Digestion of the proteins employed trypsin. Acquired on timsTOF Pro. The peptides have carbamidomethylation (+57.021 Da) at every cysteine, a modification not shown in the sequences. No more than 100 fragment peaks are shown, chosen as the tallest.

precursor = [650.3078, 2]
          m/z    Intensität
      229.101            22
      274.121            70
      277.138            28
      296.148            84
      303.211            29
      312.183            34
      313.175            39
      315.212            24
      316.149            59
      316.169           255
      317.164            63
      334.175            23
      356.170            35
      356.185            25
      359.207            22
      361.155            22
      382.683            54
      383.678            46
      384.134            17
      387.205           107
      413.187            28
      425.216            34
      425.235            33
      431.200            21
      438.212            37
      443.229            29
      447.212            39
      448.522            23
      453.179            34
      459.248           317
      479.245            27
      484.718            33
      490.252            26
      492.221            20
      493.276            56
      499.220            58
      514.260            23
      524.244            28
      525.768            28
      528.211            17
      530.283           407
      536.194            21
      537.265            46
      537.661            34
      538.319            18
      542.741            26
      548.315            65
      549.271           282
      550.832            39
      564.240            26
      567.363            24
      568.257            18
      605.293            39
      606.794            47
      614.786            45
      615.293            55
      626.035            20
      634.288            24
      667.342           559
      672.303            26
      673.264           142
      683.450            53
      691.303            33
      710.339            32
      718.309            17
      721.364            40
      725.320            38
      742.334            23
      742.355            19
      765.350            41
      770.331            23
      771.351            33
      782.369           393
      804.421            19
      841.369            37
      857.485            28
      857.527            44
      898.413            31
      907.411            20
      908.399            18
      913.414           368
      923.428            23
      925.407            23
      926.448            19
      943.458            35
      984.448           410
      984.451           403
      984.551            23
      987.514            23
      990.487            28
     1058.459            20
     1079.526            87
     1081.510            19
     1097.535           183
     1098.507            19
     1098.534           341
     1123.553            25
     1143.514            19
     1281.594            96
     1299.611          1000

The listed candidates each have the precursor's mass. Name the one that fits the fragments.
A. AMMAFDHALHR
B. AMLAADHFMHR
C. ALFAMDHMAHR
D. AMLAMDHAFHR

Select D (AMLAMDHAFHR). Totals of matched b and y ions: 4 for A, 9 for B, 5 for C and 14 for D.

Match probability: 99%
Explained peaks:
* 316.169 = b3+
* 334.175 = y5++
* 356.170 = int HAF
* 382.683 = y6-H2O++
* 384.134 = int MDH
* 387.205 = b4+
* 447.212 = int MLAM
* 459.248 = y3+
* 530.283 = y4+
* 549.271 = y9++
* 614.786 = y10++
* 667.342 = y5+
* 742.334 = a7+
* 765.350 = y6-NH3+
* 770.331 = b7+
* 782.369 = y6+
* 841.369 = b8+
* 913.414 = y7+
* 984.448 = y8+
* 1079.526 = y9-H2O+
* 1097.535 = y9+
* 1299.611 = prec+